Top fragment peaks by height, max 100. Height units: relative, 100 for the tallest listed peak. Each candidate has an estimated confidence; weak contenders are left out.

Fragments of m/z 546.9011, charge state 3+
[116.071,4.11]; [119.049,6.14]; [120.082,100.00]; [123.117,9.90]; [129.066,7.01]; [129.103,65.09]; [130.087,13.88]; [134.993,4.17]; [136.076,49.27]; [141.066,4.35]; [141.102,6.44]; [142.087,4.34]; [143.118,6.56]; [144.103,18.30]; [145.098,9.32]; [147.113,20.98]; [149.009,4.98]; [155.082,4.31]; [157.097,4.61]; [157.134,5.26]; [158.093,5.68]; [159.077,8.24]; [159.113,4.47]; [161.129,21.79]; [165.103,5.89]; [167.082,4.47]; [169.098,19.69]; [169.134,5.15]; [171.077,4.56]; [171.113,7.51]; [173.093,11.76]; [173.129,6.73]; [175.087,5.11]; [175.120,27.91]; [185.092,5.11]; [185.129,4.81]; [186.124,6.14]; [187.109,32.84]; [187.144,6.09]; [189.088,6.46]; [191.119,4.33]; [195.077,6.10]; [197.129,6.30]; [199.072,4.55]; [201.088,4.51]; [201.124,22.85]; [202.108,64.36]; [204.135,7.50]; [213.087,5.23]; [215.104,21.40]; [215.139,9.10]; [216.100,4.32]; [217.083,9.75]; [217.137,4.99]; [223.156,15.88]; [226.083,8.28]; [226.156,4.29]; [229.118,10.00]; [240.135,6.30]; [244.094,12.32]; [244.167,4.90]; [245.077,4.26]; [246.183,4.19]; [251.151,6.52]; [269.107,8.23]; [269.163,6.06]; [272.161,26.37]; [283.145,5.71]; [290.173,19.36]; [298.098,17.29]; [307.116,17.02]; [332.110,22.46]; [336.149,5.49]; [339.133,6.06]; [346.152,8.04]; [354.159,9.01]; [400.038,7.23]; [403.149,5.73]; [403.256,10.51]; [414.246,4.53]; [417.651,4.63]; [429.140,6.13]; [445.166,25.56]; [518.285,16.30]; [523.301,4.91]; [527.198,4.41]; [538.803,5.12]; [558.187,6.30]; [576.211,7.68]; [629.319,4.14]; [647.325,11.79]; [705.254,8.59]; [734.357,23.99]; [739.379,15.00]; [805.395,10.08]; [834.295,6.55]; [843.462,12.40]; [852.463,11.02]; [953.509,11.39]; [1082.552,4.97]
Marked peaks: 147.113: y1 +K, 290.173: y2 +E[+14.0157], 403.256: y3 +I, 518.285: y4 +D, 647.325: y5 +E, 734.357: y6 +S, 805.395: y7 +A, 445.166: b3 +FC[+57.0215]H, 576.211: b4 +M, 705.254: b5 +E, 834.295: b6 +E, 417.651: b6^2+, 129.103: y1-H2O, 130.087: y1-NH3, 272.161: y2-H2O, 629.319: y5-H2O, 332.110: SED internal, 403.149: ASED internal, 429.140: C[+57.0215]HM internal, 120.082: immonium F
Possible identities:
1) FC[+57.0215]HMEEASEDIE[+14.0157]K	90%
Chemical formula: C68H103N17O26S2; Monoisotopic mass: 1637.6702 Da; Backbone bonds with an ion: 10 of 12; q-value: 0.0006; Organism: Kuenenia stuttgartiensis

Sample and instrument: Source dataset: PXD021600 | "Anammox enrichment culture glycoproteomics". The study's record names Candidatus Kuenenia stuttgartensis and Candidatus Brocadia sapporoensis. Conditions of this sample: material: enrichment culture biomass. The proteins had been digested by trypsin. Instrument and fragmentation method: Q Exactive, HCD.